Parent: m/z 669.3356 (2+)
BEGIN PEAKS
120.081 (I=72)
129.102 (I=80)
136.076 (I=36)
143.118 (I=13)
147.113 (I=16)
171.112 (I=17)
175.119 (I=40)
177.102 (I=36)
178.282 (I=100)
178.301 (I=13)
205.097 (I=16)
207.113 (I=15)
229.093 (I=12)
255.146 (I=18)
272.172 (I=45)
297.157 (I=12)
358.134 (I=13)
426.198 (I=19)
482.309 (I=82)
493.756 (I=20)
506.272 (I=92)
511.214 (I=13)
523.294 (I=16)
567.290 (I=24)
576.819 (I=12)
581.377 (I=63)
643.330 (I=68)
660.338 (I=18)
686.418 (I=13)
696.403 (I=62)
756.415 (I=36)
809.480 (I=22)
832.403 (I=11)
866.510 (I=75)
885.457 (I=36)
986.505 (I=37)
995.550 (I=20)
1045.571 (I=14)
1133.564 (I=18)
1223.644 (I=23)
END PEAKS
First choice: GFFTEIHPYAR
Reliability: very high
Elemental formula: C64H88N16O16
Theoretical neutral mass: 1336.6564 Da
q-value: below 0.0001
Organism: Mus musculus
Precursor neutral mass: 1336.657 Da
Order not fixed by the main ion series: G1-F2, P8-A10
Identified fragments:
y4	506.272
immonium F	120.081
y5	643.330
y1	175.119
y8	986.505
y6	756.415
y7	885.457
a2	177.102
immonium Y	136.076
y9++	567.290
y8++	493.756
y9	1133.564
b2	205.097
b7	832.403
Apparently also in the isolation window: IGGNEGIDVPIPR, 2+, precursor 668.87. Ions: b2 171.112, y2 272.172, y4 482.309, y5 581.377, y6 696.403, y8 866.510, y9 995.550, y12 1223.644

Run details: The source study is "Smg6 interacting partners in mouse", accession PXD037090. This one is from Mus musculus. Sample details: material: chromatoid body from testis; genotype: control (Smg6 floxed, Ngn3-Cre negative); extract: DDX4 immunoprecipitation (chromatoid body isolation). Digestion was done with trypsin. Instrument used: LTQ Orbitrap Elite. Fragmentation used: HCD.